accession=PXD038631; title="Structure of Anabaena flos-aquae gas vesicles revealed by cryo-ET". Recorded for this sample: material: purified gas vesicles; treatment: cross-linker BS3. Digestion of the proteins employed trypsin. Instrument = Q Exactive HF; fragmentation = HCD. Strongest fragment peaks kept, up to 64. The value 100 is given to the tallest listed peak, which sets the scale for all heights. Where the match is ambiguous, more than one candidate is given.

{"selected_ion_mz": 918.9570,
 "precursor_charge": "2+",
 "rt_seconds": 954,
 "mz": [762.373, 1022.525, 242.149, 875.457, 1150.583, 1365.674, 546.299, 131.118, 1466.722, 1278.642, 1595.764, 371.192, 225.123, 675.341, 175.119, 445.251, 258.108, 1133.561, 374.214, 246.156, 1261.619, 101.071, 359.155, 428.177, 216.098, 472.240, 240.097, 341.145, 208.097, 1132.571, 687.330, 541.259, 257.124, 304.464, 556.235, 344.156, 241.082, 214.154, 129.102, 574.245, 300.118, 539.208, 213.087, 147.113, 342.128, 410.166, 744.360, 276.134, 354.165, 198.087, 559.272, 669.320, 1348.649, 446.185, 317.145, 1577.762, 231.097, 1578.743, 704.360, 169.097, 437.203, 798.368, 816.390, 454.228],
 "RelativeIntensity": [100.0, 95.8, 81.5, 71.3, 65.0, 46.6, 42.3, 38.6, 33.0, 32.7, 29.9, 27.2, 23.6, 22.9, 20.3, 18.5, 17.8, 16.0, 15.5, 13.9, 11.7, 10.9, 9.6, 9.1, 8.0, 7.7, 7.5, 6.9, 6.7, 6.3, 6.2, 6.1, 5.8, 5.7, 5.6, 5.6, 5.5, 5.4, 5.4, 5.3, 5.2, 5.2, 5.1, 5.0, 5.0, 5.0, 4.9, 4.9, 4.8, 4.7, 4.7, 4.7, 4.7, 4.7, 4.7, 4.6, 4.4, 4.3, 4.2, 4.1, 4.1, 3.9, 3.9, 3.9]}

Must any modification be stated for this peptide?
No, none to report.

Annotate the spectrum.
- y1, 175.119
- y2, 246.156
- y3, 374.214
- y4, 445.251
- y5, 546.299
- y6, 675.341
- y7, 762.373
- y8, 875.457
- y9, 1022.525
- y10, 1150.583
- y11, 1278.642
- y12, 1365.674
- y13, 1466.722
- y14, 1595.764
- b2, 242.149
- b3, 371.192
- b4, 472.240
- b5, 559.272
- b6, 687.330
- y7-H2O, 744.360
- y10-H2O, 1132.571
- y10-NH3, 1133.561
- y11-NH3, 1261.619
- y12-NH3, 1348.649
- y14-H2O, 1577.762
- y14-NH3, 1578.743
- b2-NH3, 225.123
- b3-NH3, 354.165
- b4-H2O, 454.228
- b5-H2O, 541.259
- b6-H2O, 669.320
- b7-NH3, 798.368
- a2, 214.154
- int SQ-H2O, 198.087
- int ET-H2O, 213.087
- int SQ, 216.098
- int ET, 231.097
- int QE-H2O, 240.097
- int QQ, 257.124
- int QE, 258.108
- int QF, 276.134
- int TSQ, 317.145
- int QET-H2O, 341.145
- int SQQ, 344.156
- int QET, 359.155
- int QETS, 446.185
- Imm-Q, 101.071

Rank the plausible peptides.
LQETSQQFLSETAQAR (99%)

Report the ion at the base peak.
m/z 762.373 is due to y7, that is, the last 7 residues (SETAQAR), charge 1+.

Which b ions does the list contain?
b2, b3, b4, b5 and b6.